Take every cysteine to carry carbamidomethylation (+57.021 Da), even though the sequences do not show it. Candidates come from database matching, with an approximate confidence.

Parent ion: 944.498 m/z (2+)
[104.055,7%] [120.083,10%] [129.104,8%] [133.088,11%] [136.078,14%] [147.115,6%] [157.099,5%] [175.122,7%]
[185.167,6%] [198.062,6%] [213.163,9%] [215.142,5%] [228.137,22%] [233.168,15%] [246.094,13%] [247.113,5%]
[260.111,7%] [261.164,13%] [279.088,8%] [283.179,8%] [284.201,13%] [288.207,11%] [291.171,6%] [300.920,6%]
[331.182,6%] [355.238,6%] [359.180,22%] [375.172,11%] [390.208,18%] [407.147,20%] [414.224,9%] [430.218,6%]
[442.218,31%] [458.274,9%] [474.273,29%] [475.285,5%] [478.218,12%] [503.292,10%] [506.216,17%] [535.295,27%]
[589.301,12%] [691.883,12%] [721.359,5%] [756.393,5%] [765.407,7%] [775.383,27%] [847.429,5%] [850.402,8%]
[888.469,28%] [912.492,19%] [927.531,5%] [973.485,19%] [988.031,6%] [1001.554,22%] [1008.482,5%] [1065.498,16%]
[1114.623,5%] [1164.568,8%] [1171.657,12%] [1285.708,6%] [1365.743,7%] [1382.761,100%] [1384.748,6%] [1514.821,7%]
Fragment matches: y1 +R 175.122, y2 +L 288.207, y4 +GE 474.273, y5 +D 589.301, y6 +W 775.383, y7 +I 888.469, y8 +I 1001.554, y10 +GL 1171.657, y11 +N 1285.708, y12 +P 1382.761, y12^2 691.883, y13^2 +M[+15.9949] 765.407, b2 +VG 157.099, b3 +A 228.137, b4 +M 359.180, b5 +M[+15.9949] 506.216, y12-17 1365.743, y13-18^2 756.393, b5-64 442.218, a2 129.104, a4 331.182, a5 478.218, parent-64^2 912.492, GAM internal 260.111, MM[+15.9949] internal 279.088, GLI internal 284.201, GAMM[+15.9949] internal 407.147, imm. M 104.055
Rank 1: VGAMM[+15.9949]PNGLIIWDGELR
ID confidence: likely, 80%
Close rivals: VGAMM[+15.9949]PNGLLIWDGELR, long shot, 5%
Measured neutral mass: 1886.981 Da

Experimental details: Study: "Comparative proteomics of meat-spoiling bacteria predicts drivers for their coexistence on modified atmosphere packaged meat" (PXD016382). Recorded for this sample: material: bacterial cells; medium: meat simulation medium; time: exponential growth phase. The sample was digested using trypsin. Spectra were acquired by HCD fragmentation; the instrument was Q Exactive HF-X.